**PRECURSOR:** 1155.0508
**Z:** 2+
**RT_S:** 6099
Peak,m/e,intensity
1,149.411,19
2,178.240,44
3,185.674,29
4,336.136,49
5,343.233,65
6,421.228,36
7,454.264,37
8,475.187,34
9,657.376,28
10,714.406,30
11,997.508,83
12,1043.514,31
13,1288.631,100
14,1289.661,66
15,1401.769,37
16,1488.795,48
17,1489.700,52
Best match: MFGLENESIYQGPEGWQPVK (fairly confident, 90%)
Mods: none; Elemental formula: C105H153N25O32S; Mass error: +1.6 ppm; Share of listed intensity explained: 46%; Bond coverage: 5 of 19; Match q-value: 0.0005; Stretches of unproven order: M1-G3, L4-I9, Y10-Q11, G12-G15, W16-Q17, P18-K20
Annotated peaks:
343.23,y3+
657.38,y5+
997.51,y9+
1288.63,y11+
336.14,b3+
454.26,y4-NH3+

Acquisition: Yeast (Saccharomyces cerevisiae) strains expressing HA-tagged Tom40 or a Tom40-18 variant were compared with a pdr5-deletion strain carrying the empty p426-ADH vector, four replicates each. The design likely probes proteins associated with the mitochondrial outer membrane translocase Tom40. Conditions of this sample: organism: Saccharomyces cerevisiae. Digestion protease: trypsin. Fragmented using HCD.